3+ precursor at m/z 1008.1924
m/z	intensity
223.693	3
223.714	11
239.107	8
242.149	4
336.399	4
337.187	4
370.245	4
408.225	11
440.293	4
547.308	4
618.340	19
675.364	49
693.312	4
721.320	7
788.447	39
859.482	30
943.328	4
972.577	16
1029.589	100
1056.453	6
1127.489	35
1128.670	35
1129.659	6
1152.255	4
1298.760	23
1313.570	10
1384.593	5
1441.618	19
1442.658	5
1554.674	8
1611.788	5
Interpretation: APPAASGGSDGGMAWAGIGLGIVGIAIGAVAMAR
ID confidence: 99%
Modified residues: none
Formula: C132H216N38O39S2
Organism: Nitrososphaera viennensis
Neutral mass: 3021.555 Da
Residues whose order the peaks leave open: A1-A4, S6-M13, G19-L20, G21-I22, V30-R34
Marked peaks:
223.693	3	unknown
223.714	11	unknown
239.107	8	unknown
242.149	4	internal-AGI
336.399	4	unknown
337.187	4	b4+
370.245	4	unknown
408.225	11	b5+
440.293	4	unknown
547.308	4	y5+
618.340	19	y6+
675.364	49	y7+
693.312	4	unknown
721.320	7	unknown
788.447	39	y8+
859.482	30	y9+
943.328	4	unknown
972.577	16	y10+
1029.589	100	y11+
1056.453	6	b13+
1127.489	35	b14+
1128.670	35	y12+
1129.659	6	unknown
1152.255	4	unknown
1298.760	23	y14+
1313.570	10	b15+
1384.593	5	b16+
1441.618	19	b17+
1442.658	5	unknown
1554.674	8	b18+
1611.788	5	unknown

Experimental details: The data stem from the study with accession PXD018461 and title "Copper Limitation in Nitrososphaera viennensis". The sample comes from Nitrososphaera viennensis EN76. Sample details: strain: EN76; material: cells; treatment: copper limitation (TETA chelator); time: 13 days; extract: TRIzol protein extract. Proteins were cut into peptides with trypsin. Mass spectrometer: Q Exactive Plus. Multiply charged fragments may be listed at their singly charged m/z, since the data were charge-deconvoluted.